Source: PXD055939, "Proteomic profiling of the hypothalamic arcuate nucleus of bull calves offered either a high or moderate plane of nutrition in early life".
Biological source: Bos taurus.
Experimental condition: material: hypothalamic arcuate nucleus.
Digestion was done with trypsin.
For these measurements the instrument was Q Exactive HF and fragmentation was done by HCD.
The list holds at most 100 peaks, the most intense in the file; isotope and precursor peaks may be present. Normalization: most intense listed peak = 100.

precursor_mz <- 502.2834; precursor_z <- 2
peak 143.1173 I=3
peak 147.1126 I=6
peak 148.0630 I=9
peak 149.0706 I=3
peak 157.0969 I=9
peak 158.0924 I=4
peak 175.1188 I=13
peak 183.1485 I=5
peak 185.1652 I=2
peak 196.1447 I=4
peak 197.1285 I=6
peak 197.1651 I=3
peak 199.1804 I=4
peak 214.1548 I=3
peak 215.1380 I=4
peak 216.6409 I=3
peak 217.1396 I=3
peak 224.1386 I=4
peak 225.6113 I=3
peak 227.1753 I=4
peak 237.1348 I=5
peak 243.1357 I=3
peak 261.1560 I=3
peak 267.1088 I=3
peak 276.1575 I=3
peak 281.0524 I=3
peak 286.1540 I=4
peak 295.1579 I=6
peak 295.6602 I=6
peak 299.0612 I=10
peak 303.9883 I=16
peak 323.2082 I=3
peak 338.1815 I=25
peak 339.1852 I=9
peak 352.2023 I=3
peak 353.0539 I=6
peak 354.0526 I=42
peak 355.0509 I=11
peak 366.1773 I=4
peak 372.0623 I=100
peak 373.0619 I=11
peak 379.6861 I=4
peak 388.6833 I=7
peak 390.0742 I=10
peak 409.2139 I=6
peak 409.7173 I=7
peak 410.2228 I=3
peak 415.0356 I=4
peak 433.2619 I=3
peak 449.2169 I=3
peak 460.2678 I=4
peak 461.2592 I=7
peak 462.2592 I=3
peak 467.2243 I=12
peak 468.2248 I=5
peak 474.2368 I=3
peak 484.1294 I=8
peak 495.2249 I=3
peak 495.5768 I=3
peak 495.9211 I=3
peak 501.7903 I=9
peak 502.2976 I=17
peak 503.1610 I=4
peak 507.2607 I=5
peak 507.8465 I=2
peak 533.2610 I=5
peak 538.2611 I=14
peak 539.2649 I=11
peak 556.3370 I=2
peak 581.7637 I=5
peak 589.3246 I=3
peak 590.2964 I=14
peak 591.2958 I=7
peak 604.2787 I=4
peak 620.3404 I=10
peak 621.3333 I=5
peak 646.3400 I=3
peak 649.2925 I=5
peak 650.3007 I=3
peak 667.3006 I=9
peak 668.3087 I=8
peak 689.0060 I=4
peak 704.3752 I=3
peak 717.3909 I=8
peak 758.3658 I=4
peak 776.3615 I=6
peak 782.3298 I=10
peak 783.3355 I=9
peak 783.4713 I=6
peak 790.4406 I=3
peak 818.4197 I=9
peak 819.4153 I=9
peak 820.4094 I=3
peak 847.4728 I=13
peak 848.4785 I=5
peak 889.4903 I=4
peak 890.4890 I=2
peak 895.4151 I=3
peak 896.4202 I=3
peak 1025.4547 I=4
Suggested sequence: GVGGIIM[+15.9949]VNK, 90%
Modifications: oxidation on M7
Explained intensity: 8%
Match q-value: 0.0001
Precursor neutral mass: 1002.552 Da
Peak annotations: 147.11 y1; 157.10 b2; 261.16 y2; 507.26 y4; 620.34 y5; 783.47 y8-CH4SO; 790.44 y7; 847.47 y8; 848.48 y8 iso1
Likely also present: QLVHELDEAEYR, charge 3, m/z 501.25; its peaks: 175.12 y1; 338.18 y2; 467.22 y3; 538.26 y4; 667.30 y5; 782.33 y6; 895.42 y7